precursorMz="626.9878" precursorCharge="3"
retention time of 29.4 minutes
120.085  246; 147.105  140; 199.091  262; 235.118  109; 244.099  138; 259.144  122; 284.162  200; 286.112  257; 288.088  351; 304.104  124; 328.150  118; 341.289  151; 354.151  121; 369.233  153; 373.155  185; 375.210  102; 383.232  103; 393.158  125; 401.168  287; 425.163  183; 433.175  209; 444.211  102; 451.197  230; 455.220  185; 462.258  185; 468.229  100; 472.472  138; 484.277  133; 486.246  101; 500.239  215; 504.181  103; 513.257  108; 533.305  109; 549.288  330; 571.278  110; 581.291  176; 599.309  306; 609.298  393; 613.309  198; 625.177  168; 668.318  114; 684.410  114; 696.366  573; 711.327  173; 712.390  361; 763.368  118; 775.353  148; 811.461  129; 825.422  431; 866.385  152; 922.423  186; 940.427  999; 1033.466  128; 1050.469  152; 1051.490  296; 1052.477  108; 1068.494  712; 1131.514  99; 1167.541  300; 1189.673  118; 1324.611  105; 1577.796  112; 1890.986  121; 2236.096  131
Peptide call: VVLDDGLVQDEFSESVK
Confidence: 99%
Alternative assignments: nothing close
Modifications: none
Elemental formula: C82H131N19O31
Mass error: +8.4 ppm
Matched intensity: 48%
Backbone bonds with an ion: 8 of 16
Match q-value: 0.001
Protein's organism: Homo sapiens
Neutral mass: 1877.942 Da
Order taken from the database: V1-G6, E14-K17
Fragment annotation:
120.085  246 ?; 147.105  140 ?; 199.091  262 ?; 235.118  109 ?; 244.099  138 int(QD); 259.144  122 ?; 284.162  200 ?; 286.112  257 ?; 288.088  351 int(DDG); 304.104  124 ?; 328.150  118 ?; 341.289  151 ?; 354.151  121 ?; 369.233  153 ?; 373.155  185 ?; 375.210  102 ?; 383.232  103 ?; 393.158  125 ?; 401.168  287 int(LDDG); 425.163  183 ?; 433.175  209 ?; 444.211  102 ?; 451.197  230 ?; 455.220  185 ?; 462.258  185 y4; 468.229  100 ?; 472.472  138 ?; 484.277  133 ?; 486.246  101 ?; 500.239  215 ?; 504.181  103 ?; 513.257  108 ?; 533.305  109 ?; 549.288  330 y5; 571.278  110 ?; 581.291  176 b6-H2O; 599.309  306 b6; 609.298  393 ?; 613.309  198 ?; 625.177  168 ?; 668.318  114 ?; 684.410  114 ?; 696.366  573 y6; 711.327  173 ?; 712.390  361 b7; 763.368  118 ?; 775.353  148 y14-H2O++; 811.461  129 b8; 825.422  431 y7; 866.385  152 ?; 922.423  186 y8-H2O; 940.427  999 y8; 1033.466  128 ?; 1050.469  152 y9-H2O; 1051.490  296 y9-NH3; 1052.477  108 y9-NH3 M+1; 1068.494  712 y9; 1131.514  99 ?; 1167.541  300 y10; 1189.673  118 ?; 1324.611  105 ?; 1577.796  112 ?; 1890.986  121 ?; 2236.096  131 ?

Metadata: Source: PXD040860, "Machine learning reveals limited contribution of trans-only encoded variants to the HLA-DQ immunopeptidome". Species: Homo sapiens. The sample: run type: fraction series; strain: IHW09075; material: HLA-homozygous B lymphoblastoid cells; medium: RPMI with 15% fetal bovine serum and sodium pyruvate; extract: HLA-DQ-bound peptides (SPVL3 antibody affinity eluate); fraction: RP-HPLC fraction 23. The workflow contained no protease digestion step. Spectra were acquired on TripleTOF 5600.